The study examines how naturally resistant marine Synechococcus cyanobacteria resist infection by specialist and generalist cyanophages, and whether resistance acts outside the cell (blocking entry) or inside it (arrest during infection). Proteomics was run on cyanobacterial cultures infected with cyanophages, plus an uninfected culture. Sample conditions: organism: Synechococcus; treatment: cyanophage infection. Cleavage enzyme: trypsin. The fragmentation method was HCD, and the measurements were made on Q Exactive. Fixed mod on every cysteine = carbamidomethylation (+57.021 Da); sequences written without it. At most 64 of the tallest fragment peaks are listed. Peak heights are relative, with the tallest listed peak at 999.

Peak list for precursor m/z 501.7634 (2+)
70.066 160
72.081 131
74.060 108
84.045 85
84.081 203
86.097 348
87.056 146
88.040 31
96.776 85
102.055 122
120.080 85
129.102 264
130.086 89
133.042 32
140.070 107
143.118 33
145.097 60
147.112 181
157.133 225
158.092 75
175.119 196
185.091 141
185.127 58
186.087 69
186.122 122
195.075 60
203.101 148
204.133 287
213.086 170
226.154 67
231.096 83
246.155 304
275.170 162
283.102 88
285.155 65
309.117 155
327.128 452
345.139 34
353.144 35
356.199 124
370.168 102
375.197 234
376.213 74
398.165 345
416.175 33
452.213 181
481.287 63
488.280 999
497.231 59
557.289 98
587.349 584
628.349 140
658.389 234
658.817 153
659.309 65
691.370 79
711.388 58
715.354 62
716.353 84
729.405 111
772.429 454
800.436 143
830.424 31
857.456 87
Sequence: ETNAVLEAR
Probability: 0.99
Not ruled out: n/a
PTMs: none | Elemental formula: C41H71N13O16 | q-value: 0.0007 | Neutral mass: 1001.512 Da
Fragment assignments: 72.081 (immonium V), 74.060 (immonium T), 84.045 (immonium E-H2O), 86.097 (immonium L/I), 87.056 (immonium N), 102.055 (a1), 158.092 (y1-NH3), 175.119 (y1), 186.087 (internal NA), 203.101 (a2), 213.086 (b2-H2O), 231.096 (b2), 246.155 (y2), 285.155 (internal NAV), 327.128 (b3-H2O), 345.139 (b3), 375.197 (y3), 398.165 (b4-H2O), 416.175 (b4), 488.280 (y4), 497.231 (b5-H2O), 587.349 (y5), 658.389 (y6), 772.429 (y7)